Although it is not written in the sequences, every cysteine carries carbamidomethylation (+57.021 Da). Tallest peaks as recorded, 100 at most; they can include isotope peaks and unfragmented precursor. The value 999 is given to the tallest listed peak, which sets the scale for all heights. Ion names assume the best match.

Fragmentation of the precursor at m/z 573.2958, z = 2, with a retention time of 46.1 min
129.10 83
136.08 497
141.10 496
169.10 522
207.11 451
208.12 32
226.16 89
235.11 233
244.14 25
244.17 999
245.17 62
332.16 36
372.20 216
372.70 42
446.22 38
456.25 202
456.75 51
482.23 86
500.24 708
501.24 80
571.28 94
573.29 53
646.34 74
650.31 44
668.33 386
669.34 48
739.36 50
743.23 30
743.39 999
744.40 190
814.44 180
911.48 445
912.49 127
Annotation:
244.17: y2 +PK
446.22: y4 +SD
646.34: y6 +SI
743.39: y7 +P
372.20: y7++
814.44: y8 +A
911.48: y9 +P
456.25: y9++
235.11: b2 +YA
332.16: b3 +P
129.10: y1-H2O
226.16: y2-H2O
207.11: a2
141.10: int(AP-CO)
169.10: int(AP)
500.24: int(PSISD)
136.08: immonium Y
208.12: a2 isotope
245.17: y2 isotope
372.70: y7++ isotope
456.75: y9++ isotope
501.24: int(PSISD) isotope
744.40: y7 isotope
912.49: y9 isotope
Rank 1: YAPAPSISDPK (very high)
Mods: none
Error: +0.5 ppm
Matched intensity: 89%
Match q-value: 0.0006
Protein match: Hyaluronan/mRNA-binding protein domain-containing protein (BV898_13592, A0A1W0WAC0)
Protein positions: 575-585
Organism: Hypsibius exemplaris
Residues whose order the peaks leave open: Y1-A2, S6-I7, S8-D9, P10-K11

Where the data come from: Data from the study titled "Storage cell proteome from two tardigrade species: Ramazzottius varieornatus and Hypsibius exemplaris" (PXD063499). Species in the dataset: Ramazzottius varieornatus and Hypsibius exemplaris. Experimental condition: material: storage cells; treatment: starved 48 h. Enzyme: trypsin. Acquired on Orbitrap Exploris 480 with HCD.